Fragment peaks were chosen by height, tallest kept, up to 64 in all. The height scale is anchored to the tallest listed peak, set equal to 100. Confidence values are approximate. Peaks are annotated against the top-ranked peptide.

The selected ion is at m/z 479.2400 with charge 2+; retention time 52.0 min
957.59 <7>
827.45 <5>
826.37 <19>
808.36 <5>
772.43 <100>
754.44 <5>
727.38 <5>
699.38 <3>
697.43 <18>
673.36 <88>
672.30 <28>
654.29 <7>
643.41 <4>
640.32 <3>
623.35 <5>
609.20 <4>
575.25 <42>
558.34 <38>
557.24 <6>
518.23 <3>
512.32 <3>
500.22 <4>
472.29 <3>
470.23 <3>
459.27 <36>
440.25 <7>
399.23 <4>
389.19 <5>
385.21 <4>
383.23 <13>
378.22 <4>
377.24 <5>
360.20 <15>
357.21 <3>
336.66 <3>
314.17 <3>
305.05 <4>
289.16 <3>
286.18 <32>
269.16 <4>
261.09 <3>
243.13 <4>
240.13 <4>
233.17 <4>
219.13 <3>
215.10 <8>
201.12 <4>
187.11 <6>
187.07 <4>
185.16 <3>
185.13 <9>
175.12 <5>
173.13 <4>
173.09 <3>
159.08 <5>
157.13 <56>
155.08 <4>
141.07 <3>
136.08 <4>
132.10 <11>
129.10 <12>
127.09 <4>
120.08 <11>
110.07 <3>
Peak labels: 132.10 [y1], 286.18 [y3], 383.23 [y4], 440.25 [y5], 389.19 [b3], 518.23 [b4], 575.25 [b5], 672.30 [b6], 336.66 [b6 2+], 826.37 [b8], 240.13 [b2-H2O], 500.22 [b4-H2O], 557.24 [b5-H2O], 654.29 [b6-H2O], 808.36 [b8-H2O], 470.23 [precursor-H2O 2+]
Peptide call: KEMEGPPGL, 99%
Mods: none
Molecular formula: C41H68N10O14S
Error: +1.8 ppm
Backbone bonds with an ion: 5 of 8
Precursor neutral mass: 956.465 Da
Order not fixed by the main ion series: K1-M3, P7-G8
Probably co-isolated: AIVDVVANR, 2+, precursor 478.78. Ions: 175.12 [y1], 185.13 [b2], 289.16 [y2], 360.20 [y3], 399.23 [b4], 459.27 [y4], 558.34 [y5], 673.36 [y6], 772.43 [y7]

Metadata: Organism: Homo sapiens. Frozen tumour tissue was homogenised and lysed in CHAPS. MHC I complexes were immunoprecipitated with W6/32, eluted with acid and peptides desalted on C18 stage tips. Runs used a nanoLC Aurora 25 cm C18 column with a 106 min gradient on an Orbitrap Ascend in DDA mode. Conditions of this sample: material: primary tumor tissue (colon); clinical group: colorectal adenocarcinoma; extract: HLA class I peptides (W6/32 immunoprecipitation). No protease step here; the peptides were measured undigested. Run on Orbitrap Ascend.